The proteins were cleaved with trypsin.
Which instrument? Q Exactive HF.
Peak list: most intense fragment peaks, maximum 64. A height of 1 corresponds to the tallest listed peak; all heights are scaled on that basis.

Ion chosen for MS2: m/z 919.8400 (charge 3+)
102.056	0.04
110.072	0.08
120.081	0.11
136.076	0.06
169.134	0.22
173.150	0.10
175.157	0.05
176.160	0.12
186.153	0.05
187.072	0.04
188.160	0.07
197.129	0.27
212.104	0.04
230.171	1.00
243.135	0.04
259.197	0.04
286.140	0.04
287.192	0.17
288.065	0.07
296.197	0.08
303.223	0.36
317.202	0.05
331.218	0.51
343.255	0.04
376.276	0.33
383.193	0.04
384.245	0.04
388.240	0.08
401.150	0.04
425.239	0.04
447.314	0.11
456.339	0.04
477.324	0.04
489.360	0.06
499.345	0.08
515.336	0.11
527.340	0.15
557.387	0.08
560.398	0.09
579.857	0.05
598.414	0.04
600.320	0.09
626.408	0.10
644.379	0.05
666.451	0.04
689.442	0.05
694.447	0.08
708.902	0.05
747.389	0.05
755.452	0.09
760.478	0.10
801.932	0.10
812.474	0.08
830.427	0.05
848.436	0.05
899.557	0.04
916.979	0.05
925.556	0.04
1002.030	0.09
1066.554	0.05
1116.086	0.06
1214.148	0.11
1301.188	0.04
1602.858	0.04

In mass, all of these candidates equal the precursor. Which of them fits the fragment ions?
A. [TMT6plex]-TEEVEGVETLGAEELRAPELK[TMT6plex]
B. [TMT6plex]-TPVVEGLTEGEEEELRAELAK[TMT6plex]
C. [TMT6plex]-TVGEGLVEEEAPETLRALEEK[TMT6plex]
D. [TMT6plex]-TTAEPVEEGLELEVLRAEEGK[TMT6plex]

B.

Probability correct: 99%
Fragment ions: y1 = 376.276; y2 = 447.314; y3 = 560.398; y4 = 689.442; y5 = 760.478; y7^2 = 515.336; y8^2 = 579.857; y9^2 = 644.379; y10^2 = 708.902; y12 = 1602.858; y12^2 = 801.932; y14^2 = 916.979; y16^2 = 1002.030; y17^2 = 1066.554; y18^2 = 1116.086; y20^2 = 1214.148; b1 = 331.218; b3 = 527.340; b4 = 626.408; b5 = 755.452; b6 = 812.474; b7 = 925.556; y6-NH3 = 899.557; a1 = 303.223; a3 = 499.345; a4 = 598.414; internal-PV-CO = 169.134; internal-EG = 187.072; internal-PV = 197.129; internal-EL = 243.135; internal-VEG = 286.140; internal-PVV = 296.197; internal-PVVE = 425.239; E immonium = 102.056; cleaved tag = 230.171